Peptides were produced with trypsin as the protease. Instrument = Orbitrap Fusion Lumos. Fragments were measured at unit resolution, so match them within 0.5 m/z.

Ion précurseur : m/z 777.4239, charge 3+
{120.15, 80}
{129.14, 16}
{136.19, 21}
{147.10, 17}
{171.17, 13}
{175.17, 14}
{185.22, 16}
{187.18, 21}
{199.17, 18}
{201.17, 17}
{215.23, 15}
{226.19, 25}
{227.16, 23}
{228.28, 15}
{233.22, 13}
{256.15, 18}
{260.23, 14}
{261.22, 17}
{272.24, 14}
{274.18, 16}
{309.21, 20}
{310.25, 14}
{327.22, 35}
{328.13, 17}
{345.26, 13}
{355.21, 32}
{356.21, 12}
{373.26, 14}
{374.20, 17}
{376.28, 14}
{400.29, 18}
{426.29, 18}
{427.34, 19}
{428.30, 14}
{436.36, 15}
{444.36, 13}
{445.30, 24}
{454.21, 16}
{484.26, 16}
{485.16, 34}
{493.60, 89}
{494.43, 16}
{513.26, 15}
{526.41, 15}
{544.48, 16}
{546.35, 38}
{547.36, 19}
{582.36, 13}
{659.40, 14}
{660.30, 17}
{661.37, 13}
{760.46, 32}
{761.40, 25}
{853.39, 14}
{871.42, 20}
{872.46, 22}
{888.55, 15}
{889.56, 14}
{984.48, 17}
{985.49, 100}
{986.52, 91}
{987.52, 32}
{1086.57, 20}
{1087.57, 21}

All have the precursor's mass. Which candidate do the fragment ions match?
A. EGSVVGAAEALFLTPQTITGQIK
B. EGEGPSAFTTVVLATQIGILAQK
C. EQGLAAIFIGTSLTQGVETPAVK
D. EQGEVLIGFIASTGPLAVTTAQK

The answer is A. Matching b and y ions: 16 for A, 3 for B, 3 for C and 6 for D.

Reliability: almost certain
Identified fragments: 985.49 = y9; 493.60 = y9 2+; 120.15 = imm F; 546.35 = y5; 760.46 = y7; 355.21 = b4-H2O; 445.30 = y4; 187.18 = b2 or b4 2+; 871.42 = b10; 1086.57 = y10; 984.48 = b11; 147.10 = y1; 274.18 = b3; 129.14 = y1-H2O; 454.21 = b5-H2O; 888.55 = y8; 373.26 = b4; 853.39 = b10-H2O; 260.23 = y2; 659.40 = y6